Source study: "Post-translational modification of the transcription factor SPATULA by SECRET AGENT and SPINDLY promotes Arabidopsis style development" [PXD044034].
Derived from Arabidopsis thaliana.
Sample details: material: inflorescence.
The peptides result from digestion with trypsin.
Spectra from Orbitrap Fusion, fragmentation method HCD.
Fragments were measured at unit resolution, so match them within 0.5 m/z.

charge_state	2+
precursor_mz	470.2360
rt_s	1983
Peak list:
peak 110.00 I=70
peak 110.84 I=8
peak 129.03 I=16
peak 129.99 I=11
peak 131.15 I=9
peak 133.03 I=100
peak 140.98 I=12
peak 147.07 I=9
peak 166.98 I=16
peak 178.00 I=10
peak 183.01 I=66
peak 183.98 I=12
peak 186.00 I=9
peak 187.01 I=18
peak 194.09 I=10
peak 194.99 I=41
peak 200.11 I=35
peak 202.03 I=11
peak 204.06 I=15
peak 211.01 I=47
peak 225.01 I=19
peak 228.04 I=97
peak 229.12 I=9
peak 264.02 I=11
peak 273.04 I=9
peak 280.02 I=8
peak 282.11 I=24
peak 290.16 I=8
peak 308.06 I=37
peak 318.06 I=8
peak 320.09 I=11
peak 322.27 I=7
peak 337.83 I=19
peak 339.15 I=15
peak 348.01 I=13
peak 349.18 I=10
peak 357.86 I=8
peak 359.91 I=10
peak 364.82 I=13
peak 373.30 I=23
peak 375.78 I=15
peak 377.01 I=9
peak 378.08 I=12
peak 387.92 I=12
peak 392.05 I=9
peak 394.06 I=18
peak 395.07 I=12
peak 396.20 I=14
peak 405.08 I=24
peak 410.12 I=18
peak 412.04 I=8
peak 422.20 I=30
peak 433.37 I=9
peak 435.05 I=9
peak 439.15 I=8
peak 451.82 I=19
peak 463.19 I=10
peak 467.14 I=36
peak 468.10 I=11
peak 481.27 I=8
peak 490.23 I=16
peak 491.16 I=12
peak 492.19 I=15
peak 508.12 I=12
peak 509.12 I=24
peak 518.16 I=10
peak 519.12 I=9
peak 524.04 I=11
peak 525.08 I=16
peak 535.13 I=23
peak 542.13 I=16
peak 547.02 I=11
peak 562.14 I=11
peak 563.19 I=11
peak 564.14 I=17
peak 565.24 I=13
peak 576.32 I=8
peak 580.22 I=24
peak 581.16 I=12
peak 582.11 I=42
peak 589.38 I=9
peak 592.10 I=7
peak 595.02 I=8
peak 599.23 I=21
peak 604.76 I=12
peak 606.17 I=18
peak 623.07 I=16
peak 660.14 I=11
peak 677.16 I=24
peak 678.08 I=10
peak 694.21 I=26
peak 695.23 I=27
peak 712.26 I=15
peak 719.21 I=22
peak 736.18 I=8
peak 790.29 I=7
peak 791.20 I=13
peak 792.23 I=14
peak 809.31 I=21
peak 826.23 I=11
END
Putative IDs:
#1 LNIGHSNAN - very high, 99%
Chemical formula: C38H62N14O14; Bond coverage: 8 of 8; Observed mass: 938.457 Da
Labelled peaks: 133.03 (y1 +N); 204.06 (y2 +A); 318.06 (y3 +N); 405.08 (y4 +S); 542.13 (y5 +H); 599.23 (y6 +G); 712.26 (y7 +I); 826.23 (y8 +N); 228.04 (b2 +LN); 535.13 (b5 +IGH); 186.00 (y2-H2O); 187.01 (y2-NH3); 582.11 (y6-NH3); 809.31 (y8-NH3); 211.01 (b2-NH3); 518.16 (b5-NH3); 790.29 (b8-NH3); 200.11 (a2); 110.00 (imm H)